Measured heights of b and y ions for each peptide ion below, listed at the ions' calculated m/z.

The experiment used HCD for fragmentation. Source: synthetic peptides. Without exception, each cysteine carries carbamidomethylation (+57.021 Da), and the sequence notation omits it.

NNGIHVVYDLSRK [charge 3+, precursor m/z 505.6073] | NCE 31
[147.1128, 276] (y1)
[229.0931, 223] (b2)
[252.1686, 415] (y4++)
[309.6821, 55] (y5++)
[390.2459, 543] (y3)
[391.2138, 251] (y6++)
[440.7480, 63] (y7++)
[449.2325, 74] (b8++)
[490.2822, 184] (y8++)
[503.3300, 609] (y4)
[536.2576, 65] (b5)
[558.8116, 999] (y9++)
[618.3569, 607] (y5)
[635.3260, 202] (b6)
[643.8644, 727] (y11++)
[700.8859, 411] (y12++)
[734.3944, 165] (b7)
[781.4203, 940] (y6)
[880.4887, 584] (y7)
[897.4577, 66] (b8)
[979.5571, 365] (y8)
[1116.6160, 80] (y9)

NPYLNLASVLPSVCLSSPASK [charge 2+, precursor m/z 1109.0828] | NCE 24
[147.1128, 7] (y1)
[212.1030, 44] (b2)
[234.1448, 20] (y2)
[375.1663, 162] (b3)
[402.2347, 145] (y4)
[488.2504, 184] (b4)
[489.2667, 69] (y5)
[576.2988, 59] (y6)
[602.2933, 130] (b5)
[689.3828, 31] (y7)
[715.3774, 293] (b6)
[716.3792, 104] (y14++)
[786.4145, 217] (b7)
[849.4135, 105] (y8)
[873.4465, 75] (b8)
[948.4819, 18] (y9)
[972.5149, 134] (b9)
[1003.5350, 5] (y19++)
[1035.5139, 22] (y10)
[1052.0614, 52] (y20++)
[1085.5990, 280] (b10)
[1132.5667, 999] (y11)
[1182.6517, 7] (b11)
[1245.6508, 553] (y12)
[1269.6837, 5] (b12)
[1344.7191, 144] (y13)
[1368.7522, 11] (b13)
[1431.7512, 326] (y14)
[1502.7883, 284] (y15)
[1528.7828, 6] (b14)
[1615.8723, 69] (y16)
[1641.8669, 9] (b15)
[1728.8989, 6] (b16)
[1729.9153, 114] (y17)
[1815.9309, 15] (b17)
[1842.9994, 37] (y18)

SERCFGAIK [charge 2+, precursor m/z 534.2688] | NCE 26
[147.1128, 702] (y1)
[217.0819, 45] (b2)
[260.1969, 242] (y2)
[331.2340, 15] (y3)
[373.1830, 21] (b3)
[388.2554, 58] (y4)
[404.6740, 121] (b7++)
[426.2314, 131] (y7++)
[461.2160, 16] (b8++)
[680.2820, 24] (b5)
[695.3545, 27] (y6)
[737.3035, 78] (b6)
[808.3406, 999] (b7)
[921.4247, 981] (b8)

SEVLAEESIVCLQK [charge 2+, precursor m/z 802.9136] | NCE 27
[147.1128, 103] (y1)
[217.0819, 666] (b2)
[275.1714, 112] (y2)
[316.1503, 999] (b3)
[388.2554, 130] (y3)
[429.2344, 246] (b4)
[500.2715, 188] (b5)
[548.2861, 480] (y4)
[553.2816, 6] (y9++)
[588.8001, 8] (y10++)
[629.3141, 129] (b6)
[647.3545, 381] (y5)
[694.8763, 28] (y12++)
[758.3567, 75] (b7)
[760.4386, 180] (y6)
[845.3887, 57] (b8)
[847.4706, 444] (y7)
[958.4728, 58] (b9)
[976.5132, 482] (y8)
[1057.5411, 26] (b10)
[1105.5558, 683] (y9)
[1176.5929, 831] (y10)
[1217.5718, 5] (b11)
[1289.6770, 373] (y11)
[1330.6559, 6] (b12)
[1388.7454, 55] (y12)
[1458.7145, 7] (b13)

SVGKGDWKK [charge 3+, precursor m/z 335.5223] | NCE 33
[147.1128, 505] (y1)
[187.1077, 152] (b2)
[231.1472, 88] (y3++)
[244.1292, 18] (b3)
[275.2078, 344] (y2)
[381.2189, 93] (y6++)
[409.7296, 228] (y7++)
[461.2871, 472] (y3)
[576.3140, 67] (y4)
[633.3355, 999] (y5)
[761.4304, 50] (y6)
[818.4519, 150] (y7)

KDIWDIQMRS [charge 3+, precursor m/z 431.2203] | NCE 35
[106.0499, 144] (y1)
[197.0994, 16] (y3++)
[244.1292, 140] (b2)
[261.1287, 36] (y4++)
[262.1510, 138] (y2)
[272.1499, 23] (b4++)
[317.6707, 13] (y5++)
[357.2133, 233] (b3)
[375.1842, 11] (y6++)
[393.1915, 643] (y3)
[521.2501, 999] (y4)
[543.2925, 69] (b4)
[634.3341, 114] (y5)
[658.3195, 551] (b5)
[749.3610, 33] (y6)
[771.4036, 38] (b6)

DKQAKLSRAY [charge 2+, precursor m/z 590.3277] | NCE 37
[182.0812, 100] (y1)
[244.1292, 293] (b2)
[369.2189, 36] (y6++)
[372.1878, 245] (b3)
[409.2194, 40] (y3)
[443.2249, 99] (b4)
[468.7667, 97] (y8++)
[496.2514, 313] (y4)
[499.7907, 61] (b9++)
[532.8142, 215] (y9++)
[571.3198, 33] (b5)
[609.3355, 573] (y5)
[737.4304, 596] (y6)
[808.4676, 999] (y7)
[936.5261, 470] (y8)

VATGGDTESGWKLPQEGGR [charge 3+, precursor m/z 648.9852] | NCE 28
[171.1128, 343] (b2)
[175.1190, 8] (y1)
[272.1605, 61] (b3)
[289.1619, 38] (y3)
[322.1616, 90] (y6++)
[329.1819, 6] (b4)
[378.7036, 14] (y7++)
[418.2045, 22] (y4)
[442.7511, 34] (y8++)
[535.7907, 15] (y9++)
[546.2631, 18] (y5)
[564.3015, 34] (y10++)
[607.8174, 123] (y11++)
[643.3158, 957] (y6)
[672.3387, 60] (y12++)
[722.8626, 151] (y13++)
[756.3999, 140] (y7)
[780.3761, 56] (y14++)
[808.8868, 218] (y15++)
[828.8969, 17] (b16++)
[837.3975, 515] (y16++)
[884.4948, 53] (y8)
[887.9214, 999] (y17++)
[923.4399, 331] (y18++)
[1070.5741, 7] (y9)
[1127.5956, 21] (y10)
[1214.6277, 27] (y11)